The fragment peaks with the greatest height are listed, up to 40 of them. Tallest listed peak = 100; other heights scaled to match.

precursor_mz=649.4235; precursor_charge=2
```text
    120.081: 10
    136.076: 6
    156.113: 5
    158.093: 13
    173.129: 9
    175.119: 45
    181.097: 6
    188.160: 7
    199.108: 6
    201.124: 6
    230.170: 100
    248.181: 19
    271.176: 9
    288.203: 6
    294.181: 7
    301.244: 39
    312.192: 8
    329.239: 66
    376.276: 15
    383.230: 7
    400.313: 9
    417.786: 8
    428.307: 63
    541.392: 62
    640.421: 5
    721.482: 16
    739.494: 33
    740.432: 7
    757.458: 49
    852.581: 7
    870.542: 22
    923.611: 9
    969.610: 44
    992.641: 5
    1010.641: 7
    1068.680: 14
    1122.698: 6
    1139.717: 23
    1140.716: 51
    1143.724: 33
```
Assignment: (+229.16)-VVLPTLASLR (high)
Formula: C57[13C]4H109N14[15N]O15; Explained intensity: 77%; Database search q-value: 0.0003; Protein match: 1-phosphatidylinositol 4,5-bisphosphate phosphodiesterase beta-3 (PLCB3, Q01970); Protein positions: 786-795; Taxon: Homo sapiens; Observed mass: 1296.832 Da
Labelled peaks: 175.119 (y1) | 288.203 (y2) | 757.458 (y7) | 870.542 (y8) | 969.610 (y9) | 329.239 (b1) | 428.307 (b2) | 541.392 (b3) | 739.494 (b5) | 852.581 (b6) | 923.611 (b7) | 1010.641 (b8) | 158.093 (y1-NH3) | 271.176 (y2-NH3) | 740.432 (y7-NH3) | 721.482 (b5-H2O) | 992.641 (b8-H2O) | 301.244 (a1) | 400.313 (a2) | 640.421 (prec-H2O++) | 173.129 (internal SL-CO) | 181.097 (internal PT-H2O) | 199.108 (internal PT) | 201.124 (internal SL) | 294.181 (internal LPT-H2O) | 312.192 (internal LPT) | 383.230 (internal PTLA) | 230.170 (cleaved tag)

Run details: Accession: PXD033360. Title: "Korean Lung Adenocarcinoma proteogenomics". Organism of origin: Homo sapiens. Conditions of this sample: material: lung tissue; clinical group: never-smoker lung adenocarcinoma without EGFR or ALK alteration; extract: tryptic peptides, high-pH reversed-phase fraction, global proteome; fraction: 5. Enzyme used for proteolysis: trypsin. Setup: Q Exactive, HCD.